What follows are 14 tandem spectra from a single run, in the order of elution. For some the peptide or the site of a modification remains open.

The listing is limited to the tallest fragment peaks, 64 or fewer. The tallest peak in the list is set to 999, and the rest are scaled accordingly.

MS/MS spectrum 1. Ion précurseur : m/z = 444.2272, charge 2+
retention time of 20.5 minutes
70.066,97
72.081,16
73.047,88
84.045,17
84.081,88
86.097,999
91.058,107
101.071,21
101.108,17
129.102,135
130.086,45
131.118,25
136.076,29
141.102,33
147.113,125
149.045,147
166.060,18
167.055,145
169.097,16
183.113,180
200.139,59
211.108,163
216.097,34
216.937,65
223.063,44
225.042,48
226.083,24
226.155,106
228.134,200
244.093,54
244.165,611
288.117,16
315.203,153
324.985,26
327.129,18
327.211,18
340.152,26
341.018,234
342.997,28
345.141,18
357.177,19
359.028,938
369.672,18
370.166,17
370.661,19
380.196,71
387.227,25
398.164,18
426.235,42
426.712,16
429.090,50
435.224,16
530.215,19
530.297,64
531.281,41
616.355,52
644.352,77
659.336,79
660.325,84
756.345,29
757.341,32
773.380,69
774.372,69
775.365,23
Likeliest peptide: GGEELSAPK
Confidence: toss-up
Interpreted peaks:
70.066,97 = imm P
72.081,16 = ?
73.047,88 = ?
84.045,17 = imm E-H2O
84.081,88 = imm K-NH3
86.097,999 = imm L/I
91.058,107 = ?
101.071,21 = ?
101.108,17 = imm K
129.102,135 = y1-H2O
130.086,45 = y1-NH3
131.118,25 = ?
136.076,29 = ?
141.102,33 = ?
147.113,125 = y1
149.045,147 = ?
166.060,18 = ?
167.055,145 = ?
169.097,16 = ?
183.113,180 = ?
200.139,59 = ?
211.108,163 = ?
216.097,34 = a3
216.937,65 = ?
223.063,44 = ?
225.042,48 = ?
226.083,24 = b3-H2O
226.155,106 = y2-H2O
228.134,200 = ?
244.093,54 = b3
244.165,611 = y2
288.117,16 = ?
315.203,153 = y3
324.985,26 = ?
327.129,18 = ?
327.211,18 = ?
340.152,26 = ?
341.018,234 = ?
342.997,28 = ?
345.141,18 = ?
357.177,19 = ?
359.028,938 = ?
369.672,18 = ?
370.166,17 = ?
370.661,19 = ?
380.196,71 = ?
387.227,25 = ?
398.164,18 = ?
426.235,42 = ?
426.712,16 = ?
429.090,50 = ?
435.224,16 = prec-H2O++
530.215,19 = ?
530.297,64 = ?
531.281,41 = ?
616.355,52 = ?
644.352,77 = ?
659.336,79 = ?
660.325,84 = ?
756.345,29 = ?
757.341,32 = ?
773.380,69 = ?
774.372,69 = ?
775.365,23 = ?
Probable second peptide in the scan: LNESQAPK (2+, m/z 443.74): b2 (228.134) | b3 (357.177) | y5 (530.297) | y6 (659.336) | y7 (773.380)

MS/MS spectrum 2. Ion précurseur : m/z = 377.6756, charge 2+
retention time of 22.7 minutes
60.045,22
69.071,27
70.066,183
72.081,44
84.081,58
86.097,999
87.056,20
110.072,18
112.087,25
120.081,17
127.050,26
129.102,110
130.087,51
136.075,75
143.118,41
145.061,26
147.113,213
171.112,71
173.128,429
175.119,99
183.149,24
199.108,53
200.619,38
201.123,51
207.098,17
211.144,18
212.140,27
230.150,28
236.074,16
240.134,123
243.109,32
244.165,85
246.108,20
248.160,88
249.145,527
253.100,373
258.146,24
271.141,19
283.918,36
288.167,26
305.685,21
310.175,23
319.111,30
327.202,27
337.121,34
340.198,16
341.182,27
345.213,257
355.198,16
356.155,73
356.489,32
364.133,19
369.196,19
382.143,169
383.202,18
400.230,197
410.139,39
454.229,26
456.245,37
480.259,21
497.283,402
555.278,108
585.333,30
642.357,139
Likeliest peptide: unassigned

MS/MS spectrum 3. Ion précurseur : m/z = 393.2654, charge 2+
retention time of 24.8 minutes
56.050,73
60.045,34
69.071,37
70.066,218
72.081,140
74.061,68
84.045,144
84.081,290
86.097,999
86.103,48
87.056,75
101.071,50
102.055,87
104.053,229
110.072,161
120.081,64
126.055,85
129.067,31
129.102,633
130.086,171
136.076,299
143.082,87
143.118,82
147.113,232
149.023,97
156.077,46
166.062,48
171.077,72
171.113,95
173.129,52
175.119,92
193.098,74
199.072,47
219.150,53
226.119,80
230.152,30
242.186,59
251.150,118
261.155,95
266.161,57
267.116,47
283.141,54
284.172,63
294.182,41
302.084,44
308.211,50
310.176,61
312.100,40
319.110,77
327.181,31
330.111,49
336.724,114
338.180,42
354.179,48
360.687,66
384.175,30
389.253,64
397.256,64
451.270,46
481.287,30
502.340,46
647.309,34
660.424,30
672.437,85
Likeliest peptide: IGILKNK
Confidence: very likely
Molecular formula: C36H68N10O9; Error: -1.1 ppm; Bonds covered: 6 of 6; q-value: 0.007
Interpreted peaks:
56.050,73 = ?
60.045,34 = ?
69.071,37 = ?
70.066,218 = ?
72.081,140 = ?
74.061,68 = ?
84.045,144 = ?
84.081,290 = imm K-NH3
86.097,999 = imm L/I
86.103,48 = ?
87.056,75 = imm N
101.071,50 = ?
102.055,87 = ?
104.053,229 = ?
110.072,161 = ?
120.081,64 = ?
126.055,85 = ?
129.067,31 = ?
129.102,633 = y1-H2O
130.086,171 = y1-NH3
136.076,299 = ?
143.082,87 = ?
143.118,82 = a2
147.113,232 = y1
149.023,97 = ?
156.077,46 = ?
166.062,48 = ?
171.077,72 = ?
171.113,95 = b2
173.129,52 = ?
175.119,92 = ?
193.098,74 = ?
199.072,47 = ?
219.150,53 = ?
226.119,80 = ?
230.152,30 = ?
242.186,59 = ?
251.150,118 = ?
261.155,95 = y2
266.161,57 = ?
267.116,47 = ?
283.141,54 = ?
284.172,63 = ?
294.182,41 = ?
302.084,44 = ?
308.211,50 = y5++
310.176,61 = ?
312.100,40 = ?
319.110,77 = ?
327.181,31 = ?
330.111,49 = ?
336.724,114 = y6++
338.180,42 = ?
354.179,48 = ?
360.687,66 = ?
384.175,30 = ?
389.253,64 = y3
397.256,64 = ?
451.270,46 = ?
481.287,30 = ?
502.340,46 = y4
647.309,34 = ?
660.424,30 = ?
672.437,85 = y6

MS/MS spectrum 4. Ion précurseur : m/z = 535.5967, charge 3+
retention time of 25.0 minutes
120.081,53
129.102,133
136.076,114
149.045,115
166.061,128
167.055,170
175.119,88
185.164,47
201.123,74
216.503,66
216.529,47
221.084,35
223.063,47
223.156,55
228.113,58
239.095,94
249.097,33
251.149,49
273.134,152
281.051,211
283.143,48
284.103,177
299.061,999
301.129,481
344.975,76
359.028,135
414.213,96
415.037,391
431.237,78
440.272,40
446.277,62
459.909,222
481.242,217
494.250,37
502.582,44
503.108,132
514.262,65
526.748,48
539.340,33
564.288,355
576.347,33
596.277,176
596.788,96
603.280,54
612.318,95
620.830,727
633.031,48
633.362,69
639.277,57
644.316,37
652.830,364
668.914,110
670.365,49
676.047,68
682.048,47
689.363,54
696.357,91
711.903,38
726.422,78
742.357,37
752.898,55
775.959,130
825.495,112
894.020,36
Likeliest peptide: YHLGM(ox)YHERINR
Confidence: very likely
Molecular formula: C70H105N23O19S; Error: +0.3 ppm; Bonds covered: 4 of 11; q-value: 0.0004
Interpreted peaks:
120.081,53 = ?
129.102,133 = ?
136.076,114 = imm Y
149.045,115 = ?
166.061,128 = ?
167.055,170 = ?
175.119,88 = y1
185.164,47 = ?
201.123,74 = ?
216.503,66 = ?
216.529,47 = ?
221.084,35 = ?
223.063,47 = ?
223.156,55 = ?
228.113,58 = ?
239.095,94 = ?
249.097,33 = ?
251.149,49 = ?
273.134,152 = a2
281.051,211 = ?
283.143,48 = ?
284.103,177 = ?
299.061,999 = ?
301.129,481 = b2
344.975,76 = ?
359.028,135 = ?
414.213,96 = b3
415.037,391 = ?
431.237,78 = ?
440.272,40 = ?
446.277,62 = ?
459.909,222 = ?
481.242,217 = y11+++
494.250,37 = ?
502.582,44 = ?
503.108,132 = ?
514.262,65 = prec-CH4SO+++
526.748,48 = ?
539.340,33 = ?
564.288,355 = ?
576.347,33 = ?
596.277,176 = ?
596.788,96 = ?
603.280,54 = ?
612.318,95 = ?
620.830,727 = y10-CH4SO++
633.031,48 = ?
633.362,69 = ?
639.277,57 = ?
644.316,37 = y10-NH3++
652.830,364 = y10++
668.914,110 = ?
670.365,49 = y5-NH3
676.047,68 = ?
682.048,47 = ?
689.363,54 = ?
696.357,91 = ?
711.903,38 = ?
726.422,78 = ?
742.357,37 = ?
752.898,55 = ?
775.959,130 = ?
825.495,112 = ?
894.020,36 = ?

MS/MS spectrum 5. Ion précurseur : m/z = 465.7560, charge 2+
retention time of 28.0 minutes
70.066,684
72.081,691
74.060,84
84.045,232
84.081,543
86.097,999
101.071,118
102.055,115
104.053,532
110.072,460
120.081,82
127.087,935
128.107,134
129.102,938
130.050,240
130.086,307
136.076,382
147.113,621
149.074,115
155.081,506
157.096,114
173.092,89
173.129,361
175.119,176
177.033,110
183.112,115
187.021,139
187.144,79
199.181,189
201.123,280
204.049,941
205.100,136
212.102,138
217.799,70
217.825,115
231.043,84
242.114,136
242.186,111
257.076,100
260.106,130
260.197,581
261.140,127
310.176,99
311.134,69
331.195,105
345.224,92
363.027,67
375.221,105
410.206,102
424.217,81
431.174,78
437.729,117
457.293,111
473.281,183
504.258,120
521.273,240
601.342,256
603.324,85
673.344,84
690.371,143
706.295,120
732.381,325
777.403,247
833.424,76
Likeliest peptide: SLEQQVAR
Confidence: likely
Interpreted peaks:
70.066,684 = ?
72.081,691 = imm V
74.060,84 = ?
84.045,232 = imm E-H2O
84.081,543 = ?
86.097,999 = imm L/I
101.071,118 = imm Q
102.055,115 = imm E
104.053,532 = ?
110.072,460 = ?
120.081,82 = ?
127.087,935 = ?
128.107,134 = ?
129.102,938 = ?
130.050,240 = ?
130.086,307 = ?
136.076,382 = ?
147.113,621 = ?
149.074,115 = ?
155.081,506 = ?
157.096,114 = ?
173.092,89 = ?
173.129,361 = a2
175.119,176 = y1
177.033,110 = ?
183.112,115 = b2-H2O
187.021,139 = ?
187.144,79 = ?
199.181,189 = ?
201.123,280 = b2
204.049,941 = ?
205.100,136 = ?
212.102,138 = ?
217.799,70 = ?
217.825,115 = ?
231.043,84 = ?
242.114,136 = ?
242.186,111 = ?
257.076,100 = ?
260.106,130 = ?
260.197,581 = ?
261.140,127 = ?
310.176,99 = ?
311.134,69 = ?
331.195,105 = ?
345.224,92 = y3
363.027,67 = ?
375.221,105 = ?
410.206,102 = ?
424.217,81 = ?
431.174,78 = ?
437.729,117 = ?
457.293,111 = ?
473.281,183 = y4
504.258,120 = ?
521.273,240 = ?
601.342,256 = y5
603.324,85 = ?
673.344,84 = ?
690.371,143 = ?
706.295,120 = ?
732.381,325 = ?
777.403,247 = ?
833.424,76 = ?
Probable second peptide in the scan: GPSSVEDIK (2+, m/z 466.24): y1 (147.113) | b2 (155.081) | b3 (242.114) | y2 (260.197) | y3 (375.221) | y6 (690.371) | y7 (777.403)

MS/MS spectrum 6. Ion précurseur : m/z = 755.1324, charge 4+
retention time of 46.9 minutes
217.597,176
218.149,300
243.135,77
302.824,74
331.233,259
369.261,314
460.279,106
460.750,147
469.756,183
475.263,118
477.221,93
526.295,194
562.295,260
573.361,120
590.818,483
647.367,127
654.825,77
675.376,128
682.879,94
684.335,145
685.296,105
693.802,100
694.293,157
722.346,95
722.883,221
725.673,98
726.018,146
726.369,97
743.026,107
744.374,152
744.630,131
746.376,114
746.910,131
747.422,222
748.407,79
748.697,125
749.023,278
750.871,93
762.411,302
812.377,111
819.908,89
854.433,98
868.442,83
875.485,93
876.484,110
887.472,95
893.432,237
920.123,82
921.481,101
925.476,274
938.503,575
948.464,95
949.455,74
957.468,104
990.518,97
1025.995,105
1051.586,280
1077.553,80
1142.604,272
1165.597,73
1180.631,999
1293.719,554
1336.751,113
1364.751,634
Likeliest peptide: not identified

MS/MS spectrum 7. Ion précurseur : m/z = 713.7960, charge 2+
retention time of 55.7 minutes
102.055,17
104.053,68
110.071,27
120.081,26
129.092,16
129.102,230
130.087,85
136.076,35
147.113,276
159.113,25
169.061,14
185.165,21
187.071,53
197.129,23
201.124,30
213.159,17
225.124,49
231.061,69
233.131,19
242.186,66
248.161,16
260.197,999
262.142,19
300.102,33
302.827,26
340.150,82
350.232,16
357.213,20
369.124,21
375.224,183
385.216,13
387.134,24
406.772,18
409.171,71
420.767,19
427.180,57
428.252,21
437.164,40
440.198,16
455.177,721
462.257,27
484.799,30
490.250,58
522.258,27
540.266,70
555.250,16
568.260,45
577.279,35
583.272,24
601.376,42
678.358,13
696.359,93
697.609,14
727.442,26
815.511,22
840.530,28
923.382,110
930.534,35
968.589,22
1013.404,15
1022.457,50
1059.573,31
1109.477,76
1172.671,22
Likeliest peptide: no peptide assigned

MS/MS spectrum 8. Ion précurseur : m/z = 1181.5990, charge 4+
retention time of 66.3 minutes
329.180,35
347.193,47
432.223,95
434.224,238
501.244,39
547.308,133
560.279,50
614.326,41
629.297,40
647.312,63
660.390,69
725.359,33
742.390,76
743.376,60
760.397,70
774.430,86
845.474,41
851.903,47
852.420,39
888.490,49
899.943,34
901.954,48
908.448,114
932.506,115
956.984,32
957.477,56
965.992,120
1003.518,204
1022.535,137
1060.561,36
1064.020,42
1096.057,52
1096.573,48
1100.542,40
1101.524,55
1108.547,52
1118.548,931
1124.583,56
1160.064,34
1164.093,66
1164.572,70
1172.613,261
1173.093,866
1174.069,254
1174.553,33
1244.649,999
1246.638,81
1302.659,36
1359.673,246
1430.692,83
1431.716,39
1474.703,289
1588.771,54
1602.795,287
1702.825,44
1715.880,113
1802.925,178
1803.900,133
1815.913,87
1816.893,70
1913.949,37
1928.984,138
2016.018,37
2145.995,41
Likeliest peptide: unidentified

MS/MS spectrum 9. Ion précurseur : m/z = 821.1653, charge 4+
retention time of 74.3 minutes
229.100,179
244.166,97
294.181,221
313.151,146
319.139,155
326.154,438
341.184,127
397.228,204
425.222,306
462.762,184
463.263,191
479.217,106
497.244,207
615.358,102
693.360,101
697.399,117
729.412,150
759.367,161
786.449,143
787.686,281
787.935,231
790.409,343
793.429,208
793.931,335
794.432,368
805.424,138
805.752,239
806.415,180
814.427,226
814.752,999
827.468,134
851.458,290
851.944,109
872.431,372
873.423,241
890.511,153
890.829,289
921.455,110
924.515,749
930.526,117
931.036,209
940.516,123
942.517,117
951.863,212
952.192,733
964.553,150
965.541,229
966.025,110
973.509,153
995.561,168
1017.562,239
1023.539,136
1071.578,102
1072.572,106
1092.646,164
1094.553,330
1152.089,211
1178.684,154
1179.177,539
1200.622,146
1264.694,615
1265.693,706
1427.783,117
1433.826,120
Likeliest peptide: unidentified

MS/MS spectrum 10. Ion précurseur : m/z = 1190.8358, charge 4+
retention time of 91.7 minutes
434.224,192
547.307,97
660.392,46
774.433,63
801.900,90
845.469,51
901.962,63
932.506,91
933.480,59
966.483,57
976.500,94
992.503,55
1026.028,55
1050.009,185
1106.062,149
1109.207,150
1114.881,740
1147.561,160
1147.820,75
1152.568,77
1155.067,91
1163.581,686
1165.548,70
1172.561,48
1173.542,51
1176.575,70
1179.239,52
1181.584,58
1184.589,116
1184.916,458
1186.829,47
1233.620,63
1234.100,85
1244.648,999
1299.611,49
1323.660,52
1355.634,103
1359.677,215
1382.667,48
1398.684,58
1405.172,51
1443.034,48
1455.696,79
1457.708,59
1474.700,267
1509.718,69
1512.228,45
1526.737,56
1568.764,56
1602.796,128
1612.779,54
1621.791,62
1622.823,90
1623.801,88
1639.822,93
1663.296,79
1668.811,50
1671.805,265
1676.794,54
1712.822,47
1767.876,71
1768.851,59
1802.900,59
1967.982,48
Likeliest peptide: unassigned

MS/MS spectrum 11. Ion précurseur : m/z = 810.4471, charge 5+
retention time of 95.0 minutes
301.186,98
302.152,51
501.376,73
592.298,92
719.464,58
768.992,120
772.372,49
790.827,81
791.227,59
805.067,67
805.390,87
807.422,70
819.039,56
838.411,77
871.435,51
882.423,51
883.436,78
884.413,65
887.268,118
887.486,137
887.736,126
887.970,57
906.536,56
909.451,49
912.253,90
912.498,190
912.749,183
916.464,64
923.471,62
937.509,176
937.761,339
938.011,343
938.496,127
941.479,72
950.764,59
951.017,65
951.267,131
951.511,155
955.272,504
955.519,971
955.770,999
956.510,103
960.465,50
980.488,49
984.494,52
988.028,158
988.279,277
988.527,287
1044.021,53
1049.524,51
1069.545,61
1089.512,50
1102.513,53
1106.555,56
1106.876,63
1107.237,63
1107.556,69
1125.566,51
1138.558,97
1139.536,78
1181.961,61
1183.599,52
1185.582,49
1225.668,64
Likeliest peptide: no peptide assigned

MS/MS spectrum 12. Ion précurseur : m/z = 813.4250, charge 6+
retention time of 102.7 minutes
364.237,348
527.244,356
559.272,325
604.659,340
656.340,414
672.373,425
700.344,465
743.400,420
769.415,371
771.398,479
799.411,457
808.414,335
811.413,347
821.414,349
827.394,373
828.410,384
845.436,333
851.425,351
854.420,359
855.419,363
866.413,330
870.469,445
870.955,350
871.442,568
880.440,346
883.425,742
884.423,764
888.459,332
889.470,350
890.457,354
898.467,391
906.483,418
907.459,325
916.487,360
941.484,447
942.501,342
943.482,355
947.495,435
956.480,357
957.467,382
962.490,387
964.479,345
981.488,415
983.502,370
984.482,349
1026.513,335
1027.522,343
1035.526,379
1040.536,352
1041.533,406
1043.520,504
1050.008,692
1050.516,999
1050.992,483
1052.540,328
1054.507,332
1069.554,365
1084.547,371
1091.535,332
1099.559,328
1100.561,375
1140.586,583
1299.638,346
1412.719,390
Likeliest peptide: no peptide assigned

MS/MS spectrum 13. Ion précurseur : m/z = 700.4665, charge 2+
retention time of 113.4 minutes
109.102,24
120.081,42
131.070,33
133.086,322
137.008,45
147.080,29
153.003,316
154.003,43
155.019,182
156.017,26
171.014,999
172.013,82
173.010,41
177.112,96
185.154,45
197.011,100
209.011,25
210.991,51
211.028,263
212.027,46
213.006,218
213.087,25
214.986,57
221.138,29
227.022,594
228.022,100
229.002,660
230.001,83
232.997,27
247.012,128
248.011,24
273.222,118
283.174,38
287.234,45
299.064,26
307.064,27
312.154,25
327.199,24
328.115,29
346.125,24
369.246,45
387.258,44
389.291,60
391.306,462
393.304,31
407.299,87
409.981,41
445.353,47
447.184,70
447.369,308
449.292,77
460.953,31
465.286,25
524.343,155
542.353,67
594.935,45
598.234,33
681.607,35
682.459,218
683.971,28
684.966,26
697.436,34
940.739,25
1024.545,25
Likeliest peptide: no confident match

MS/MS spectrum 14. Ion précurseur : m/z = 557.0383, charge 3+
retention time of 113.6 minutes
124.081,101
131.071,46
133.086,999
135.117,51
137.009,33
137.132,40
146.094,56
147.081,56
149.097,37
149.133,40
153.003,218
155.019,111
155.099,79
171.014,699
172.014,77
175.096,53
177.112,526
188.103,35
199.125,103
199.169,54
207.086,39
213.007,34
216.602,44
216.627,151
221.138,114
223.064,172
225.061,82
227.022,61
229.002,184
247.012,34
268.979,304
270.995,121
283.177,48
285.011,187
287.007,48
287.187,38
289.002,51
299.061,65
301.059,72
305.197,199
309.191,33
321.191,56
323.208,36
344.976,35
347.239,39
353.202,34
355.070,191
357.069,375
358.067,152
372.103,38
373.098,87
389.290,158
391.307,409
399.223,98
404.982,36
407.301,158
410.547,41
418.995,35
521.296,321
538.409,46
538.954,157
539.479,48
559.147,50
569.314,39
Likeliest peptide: no reliable match

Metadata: The biological source of the sample is Mus musculus. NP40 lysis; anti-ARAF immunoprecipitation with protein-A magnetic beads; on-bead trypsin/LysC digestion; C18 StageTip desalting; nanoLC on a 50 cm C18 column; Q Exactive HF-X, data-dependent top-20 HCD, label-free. The sample: strain: NRAS-mutated mouse melanoma cells; material: cultured melanoma cells; medium: HAM F-12 with 10% fetal bovine serum; extract: anti-ARAF immunoprecipitation, on-bead tryptic digest. Digestion was done with trypsin. These are HCD spectra acquired on Q Exactive HF-X.